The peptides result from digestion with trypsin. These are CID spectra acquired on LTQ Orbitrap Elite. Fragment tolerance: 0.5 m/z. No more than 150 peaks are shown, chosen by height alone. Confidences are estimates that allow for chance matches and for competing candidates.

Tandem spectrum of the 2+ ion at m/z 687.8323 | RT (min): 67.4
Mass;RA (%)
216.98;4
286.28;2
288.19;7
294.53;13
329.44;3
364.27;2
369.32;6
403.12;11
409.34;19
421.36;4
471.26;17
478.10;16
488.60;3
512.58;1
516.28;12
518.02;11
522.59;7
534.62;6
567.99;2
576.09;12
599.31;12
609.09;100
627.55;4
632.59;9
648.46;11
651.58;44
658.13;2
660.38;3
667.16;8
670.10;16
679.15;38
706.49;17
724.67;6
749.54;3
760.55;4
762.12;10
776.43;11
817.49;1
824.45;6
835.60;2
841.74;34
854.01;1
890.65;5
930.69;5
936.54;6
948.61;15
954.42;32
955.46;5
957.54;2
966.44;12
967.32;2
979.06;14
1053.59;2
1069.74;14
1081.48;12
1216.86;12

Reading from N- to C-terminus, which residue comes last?
Lysine, written K.

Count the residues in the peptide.
Residues: 11.

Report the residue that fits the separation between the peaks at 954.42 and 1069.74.
Observed 115.32, residue mass 115.03, matched to aspartate (D).

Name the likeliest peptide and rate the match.
1) GTFDLW[+3.9949]ELDFK (90%)

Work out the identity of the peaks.
288.19: b3-H2O, 294.53: y2, 409.34: y3, 421.36: b4, 478.10: y7++, 516.28: b5-H2O, 522.59: y4, 534.62: b5, 609.09: y9++, 651.58: y5, 679.15: p-H2O++, 706.49: b6-H2O, 724.67: b6, 824.45: y6-NH3, 835.60: b7-H2O, 841.74: y6, 936.54: y7-H2O, 948.61: b8-H2O, 954.42: y7, 955.46: y7 isotope, 966.44: b8, 967.32: b8 isotope, 1053.59: a9, 1069.74: y8, 1081.48: b9, 1216.86: y9

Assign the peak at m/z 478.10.
The peak at m/z 478.10 comes from y7++, that is, the last 7 residues (LWELDFK), charge 2+.

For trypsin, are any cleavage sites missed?
Zero.

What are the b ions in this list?
b4, b5, b6, b8 and b9.

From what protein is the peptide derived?
Beta carbonic anhydrase 3 (BCA3, Q9ZUC2), residues 240 to 250 (shared; other genes: 8).